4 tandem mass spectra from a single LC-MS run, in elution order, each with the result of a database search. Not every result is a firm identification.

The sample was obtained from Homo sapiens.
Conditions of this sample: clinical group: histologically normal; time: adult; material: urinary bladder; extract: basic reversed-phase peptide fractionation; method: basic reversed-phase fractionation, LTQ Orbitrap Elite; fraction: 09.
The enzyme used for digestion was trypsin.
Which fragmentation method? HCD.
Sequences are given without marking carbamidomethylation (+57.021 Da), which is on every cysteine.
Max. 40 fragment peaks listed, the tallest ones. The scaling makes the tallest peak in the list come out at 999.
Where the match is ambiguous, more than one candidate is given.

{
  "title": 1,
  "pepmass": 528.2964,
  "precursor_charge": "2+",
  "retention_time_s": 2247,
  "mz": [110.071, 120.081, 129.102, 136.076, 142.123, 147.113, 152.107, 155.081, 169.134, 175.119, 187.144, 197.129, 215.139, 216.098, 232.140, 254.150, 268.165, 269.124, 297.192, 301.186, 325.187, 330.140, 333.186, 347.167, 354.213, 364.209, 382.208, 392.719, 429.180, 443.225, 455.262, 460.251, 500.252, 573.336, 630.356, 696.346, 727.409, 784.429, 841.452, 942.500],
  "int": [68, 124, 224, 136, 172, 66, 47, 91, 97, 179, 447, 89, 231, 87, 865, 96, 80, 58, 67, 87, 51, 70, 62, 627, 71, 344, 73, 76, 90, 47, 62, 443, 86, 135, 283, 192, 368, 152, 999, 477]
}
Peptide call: ITGGPGLIN(deam)GR
Estimated confidence: 99%
Measured neutral mass: 1054.578 Da; Residues whose order the peaks leave open: none
Interpreted peaks: int. GP (155.081) | y1 (175.119) | a2 (187.144) | b2-H2O (197.129) | b2 (215.139) | int. TGG (216.098) | y2 (232.140) | b3-H2O (254.150) | int. PGL (268.165) | int. GGPG (269.124) | int. GPGL (325.187) | y3-NH3 (330.140) | y3 (347.167) | y7++ (364.209) | y8++ (392.719) | y4-NH3 (443.225) | y4 (460.251) | y5 (573.336) | y6 (630.356) | y7 (727.409) | y8 (784.429) | y9 (841.452) | y10 (942.500)

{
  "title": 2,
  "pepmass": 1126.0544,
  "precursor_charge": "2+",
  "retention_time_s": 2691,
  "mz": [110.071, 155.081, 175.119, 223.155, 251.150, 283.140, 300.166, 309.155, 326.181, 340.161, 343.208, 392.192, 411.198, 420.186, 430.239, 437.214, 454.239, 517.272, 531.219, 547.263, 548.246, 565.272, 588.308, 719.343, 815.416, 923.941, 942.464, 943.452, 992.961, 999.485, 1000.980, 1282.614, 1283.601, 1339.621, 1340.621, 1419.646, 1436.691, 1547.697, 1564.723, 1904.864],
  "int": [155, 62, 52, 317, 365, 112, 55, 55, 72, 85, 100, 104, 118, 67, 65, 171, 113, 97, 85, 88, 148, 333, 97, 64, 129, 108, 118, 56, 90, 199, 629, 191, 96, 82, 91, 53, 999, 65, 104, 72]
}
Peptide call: HLPGPGQQPGPWGPEQASSPAR
Estimated confidence: 99%
Measured neutral mass: 2250.094 Da; Residues whose order the peaks leave open: H1-L2, P3-G4, P5-Q8, P9-G10, P11-W12, P14-Q16, P20-A21
Interpreted peaks: Imm-H (110.071) | int. PG (155.081) | y1 (175.119) | a2 (223.155) | b2 (251.150) | int. PGQ (283.140) | int. PGPG (309.155) | y3-NH3 (326.181) | int. GPGQ (340.161) | y3 (343.208) | int. PGQQ (411.198) | y4 (430.239) | int. PGPGQ (437.214) | y5 (517.272) | int. PGPGQQ (565.272) | y6 (588.308) | b8 (815.416) | y18++ (923.941) | y9 (942.464) | y19-H2O++ (943.452) | y10 (999.485) | y20++ (1000.980) | y12 (1282.614) | y14 (1436.691)

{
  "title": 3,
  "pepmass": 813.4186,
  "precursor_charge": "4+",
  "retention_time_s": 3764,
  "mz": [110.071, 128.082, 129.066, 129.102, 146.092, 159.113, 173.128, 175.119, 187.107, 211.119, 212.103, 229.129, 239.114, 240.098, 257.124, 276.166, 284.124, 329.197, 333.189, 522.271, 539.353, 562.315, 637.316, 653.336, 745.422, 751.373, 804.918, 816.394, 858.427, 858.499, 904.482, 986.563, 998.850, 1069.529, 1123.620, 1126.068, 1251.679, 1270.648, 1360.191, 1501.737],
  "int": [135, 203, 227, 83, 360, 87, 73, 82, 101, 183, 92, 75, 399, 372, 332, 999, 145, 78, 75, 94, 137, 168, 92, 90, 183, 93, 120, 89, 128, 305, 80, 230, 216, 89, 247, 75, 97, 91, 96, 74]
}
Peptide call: QQPADAAARPGVHETLN(deam)EIQHQLQLLDTR
Estimated confidence: 80%
Not ruled out: QQPADAAARPGVHETLNEIQ(deam)HQLQLLDTR (5%)
These differ only in where the modification sits.
Measured neutral mass: 3249.645 Da
Interpreted peaks (top candidate): Imm-H (110.071) | y1 (175.119) | a2 (229.129) | b2-H2O (239.114) | b2-NH3 (240.098) | b2 (257.124) | y2 (276.166) | int. PAD (284.124) | y9++ (562.315) | y6 (745.422) | y13++ (804.918) | y7 (858.499) | y24+++ (904.482) | y8 (986.563) | y27+++ (998.850) | y9 (1123.620) | y10 (1251.679)

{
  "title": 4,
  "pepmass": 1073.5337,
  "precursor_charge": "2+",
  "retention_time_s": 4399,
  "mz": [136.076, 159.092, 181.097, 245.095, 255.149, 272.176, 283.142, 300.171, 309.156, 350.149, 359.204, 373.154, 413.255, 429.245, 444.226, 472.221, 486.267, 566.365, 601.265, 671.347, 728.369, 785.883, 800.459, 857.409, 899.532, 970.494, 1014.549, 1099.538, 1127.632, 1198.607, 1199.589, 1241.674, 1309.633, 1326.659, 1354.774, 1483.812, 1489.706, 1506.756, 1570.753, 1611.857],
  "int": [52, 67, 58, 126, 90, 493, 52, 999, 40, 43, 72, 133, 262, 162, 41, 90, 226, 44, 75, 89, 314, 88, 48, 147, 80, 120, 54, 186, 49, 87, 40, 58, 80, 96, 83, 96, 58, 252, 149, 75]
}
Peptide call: WLLYPM(ox)QVELEGGQGPGQK
Estimated confidence: 99%
Measured neutral mass: 2145.053 Da; Residues whose order the peaks leave open: W1-L2, P5-M6, G13-Q14, P16-K19
Interpreted peaks: Imm-Y (136.076) | Imm-W (159.092) | int. PM(ox) (245.095) | a2 (272.176) | int. QGP (283.142) | b2 (300.171) | int. PM(ox)Q (373.154) | b3 (413.255) | y4 (429.245) | int. PM(ox)QV (472.221) | y5 (486.267) | int. PM(ox)QVE (601.265) | y7 (671.347) | y8 (728.369) | y15++ (785.883) | y9 (857.409) | y10 (970.494) | y11 (1099.538) | y12 (1198.607) | y13-NH3 (1309.633) | y13 (1326.659) | y15-CH4SO (1506.756) | y15 (1570.753)